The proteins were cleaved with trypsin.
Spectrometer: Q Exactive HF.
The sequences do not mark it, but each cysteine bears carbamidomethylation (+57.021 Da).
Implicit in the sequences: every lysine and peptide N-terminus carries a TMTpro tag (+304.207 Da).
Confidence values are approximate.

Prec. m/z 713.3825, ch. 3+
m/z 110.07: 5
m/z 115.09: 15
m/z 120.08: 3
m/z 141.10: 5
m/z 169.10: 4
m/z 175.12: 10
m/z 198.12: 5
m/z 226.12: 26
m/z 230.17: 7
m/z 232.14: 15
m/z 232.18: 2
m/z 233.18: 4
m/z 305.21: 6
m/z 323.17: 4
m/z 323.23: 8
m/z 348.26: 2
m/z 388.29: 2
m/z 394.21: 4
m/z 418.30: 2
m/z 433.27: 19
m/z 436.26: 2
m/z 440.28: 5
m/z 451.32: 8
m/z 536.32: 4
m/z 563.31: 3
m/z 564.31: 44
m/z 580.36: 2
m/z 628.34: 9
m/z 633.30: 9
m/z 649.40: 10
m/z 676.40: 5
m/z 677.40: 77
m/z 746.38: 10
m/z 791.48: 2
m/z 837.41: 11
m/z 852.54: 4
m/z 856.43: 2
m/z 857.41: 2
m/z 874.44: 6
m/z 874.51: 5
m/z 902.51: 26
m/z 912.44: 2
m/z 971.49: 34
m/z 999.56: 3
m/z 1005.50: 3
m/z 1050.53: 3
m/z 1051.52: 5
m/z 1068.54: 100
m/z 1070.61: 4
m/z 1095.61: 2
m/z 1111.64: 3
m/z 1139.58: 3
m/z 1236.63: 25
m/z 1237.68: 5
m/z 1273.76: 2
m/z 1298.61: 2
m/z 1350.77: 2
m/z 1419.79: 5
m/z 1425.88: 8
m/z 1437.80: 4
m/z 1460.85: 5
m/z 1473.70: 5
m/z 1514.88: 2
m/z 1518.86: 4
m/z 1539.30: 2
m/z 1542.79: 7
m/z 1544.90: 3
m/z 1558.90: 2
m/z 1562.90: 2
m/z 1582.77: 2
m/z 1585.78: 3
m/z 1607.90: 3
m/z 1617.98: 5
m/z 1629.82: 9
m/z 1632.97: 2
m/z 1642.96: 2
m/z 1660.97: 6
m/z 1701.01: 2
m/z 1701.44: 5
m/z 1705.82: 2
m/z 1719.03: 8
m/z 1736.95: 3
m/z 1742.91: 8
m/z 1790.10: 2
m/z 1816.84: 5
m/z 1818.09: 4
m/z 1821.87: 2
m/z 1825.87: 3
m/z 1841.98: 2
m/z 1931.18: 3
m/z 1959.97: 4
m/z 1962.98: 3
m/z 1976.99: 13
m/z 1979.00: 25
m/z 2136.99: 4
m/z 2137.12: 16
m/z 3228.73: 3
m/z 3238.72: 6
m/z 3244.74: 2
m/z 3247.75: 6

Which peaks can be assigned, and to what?
175.12 = y1, 232.14 = y2, 633.30 = y6, 746.38 = y7, 874.44 = y8, 971.49 = y9, 1068.54 = y10, 1139.58 = y11, 1236.63 = y12, 433.27 = b1, 564.31 = b2, 677.40 = b3, 902.51 = b5, 999.56 = b6, 856.43 = y8-H2O, 857.41 = y8-NH3, 1050.53 = y10-H2O, 1051.52 = y10-NH3, 536.32 = a2, 649.40 = a3, 874.51 = a5, 141.10 = internal PA-CO, 169.10 = internal PA, 198.12 = internal PQ-CO, 226.12 = internal PQ, 323.17 = internal PQP, 394.21 = internal PQPA, 436.26 = internal LPQP, 305.21 = intact tag

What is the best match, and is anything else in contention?
QMLPQPAPPQLSQADGR, probability 0.99

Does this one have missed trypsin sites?
There are none.

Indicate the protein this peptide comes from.
non-specific serine/threonine protein kinase (Ttbk1, A0A8I5ZQS3), residues 611 to 627; it is shared, with other genes numbering 1.

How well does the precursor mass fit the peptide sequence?
A theoretical m/z of 713.3831 puts the error at -0.8 ppm.